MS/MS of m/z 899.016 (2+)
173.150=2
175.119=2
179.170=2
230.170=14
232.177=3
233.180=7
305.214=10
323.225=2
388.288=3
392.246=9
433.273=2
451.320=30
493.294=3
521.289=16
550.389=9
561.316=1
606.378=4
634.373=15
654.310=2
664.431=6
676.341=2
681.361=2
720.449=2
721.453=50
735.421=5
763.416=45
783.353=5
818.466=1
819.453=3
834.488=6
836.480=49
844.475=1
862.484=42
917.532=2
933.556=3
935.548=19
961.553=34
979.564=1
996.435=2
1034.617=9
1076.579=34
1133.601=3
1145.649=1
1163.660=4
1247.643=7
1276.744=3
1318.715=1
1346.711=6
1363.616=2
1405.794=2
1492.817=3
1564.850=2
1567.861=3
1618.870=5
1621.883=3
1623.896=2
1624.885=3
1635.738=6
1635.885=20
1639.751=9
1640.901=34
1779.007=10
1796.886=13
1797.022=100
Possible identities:
1. (+304.21)-SELEVVN(+0.98)GNVK(+304.21), firm
PTMs: a TMTpro tag on the N-terminus, deamidation on N7 and a TMTpro tag on K11
Elemental formula: C66[13C]14H135N15[15N]4O26
Calculated monoisotopic mass: 1796.0177 Da
Protein: Target of Myb protein 1 (TOM1, A0A9F2QZ17)
Location: 221-231
Species: Python bivittatus
Stretches of unproven order: none
What each peak is:
m/z 305.214: tag ion
m/z 392.246: b(1)
m/z 451.320: y(1)
m/z 493.294: a(2)
m/z 521.289: b(2)
m/z 550.389: y(2)
m/z 606.378: a(3)
m/z 634.373: b(3)
m/z 664.431: y(3)
m/z 721.453: y(4)
m/z 735.421: a(4)
m/z 763.416: b(4)
m/z 819.453: y(5)-NH3
m/z 834.488: a(5)
m/z 836.480: y(5)
m/z 844.475: b(5)-H2O
m/z 862.484: b(5)
m/z 933.556: a(6)
m/z 935.548: y(6)
m/z 961.553: b(6)
m/z 1034.617: y(7)
m/z 1076.579: b(7)
m/z 1133.601: b(8)
m/z 1145.649: y(8)-H2O
m/z 1163.660: y(8)
m/z 1247.643: b(9)
m/z 1276.744: y(9)
m/z 1318.715: a(10)
m/z 1346.711: b(10)
m/z 1405.794: y(10)
m/z 1797.022: precursor

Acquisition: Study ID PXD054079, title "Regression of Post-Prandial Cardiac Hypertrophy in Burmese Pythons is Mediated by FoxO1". Organism: Python bivittatus. The sample: material: heart ventricle tissue; mixed: pooled feeding timepoints (TMT multiplex). enzyme=trypsin. Data acquired on Q Exactive HF-X. Processing: isotope clusters collapsed and converted to charge 1; other peaks left as measured.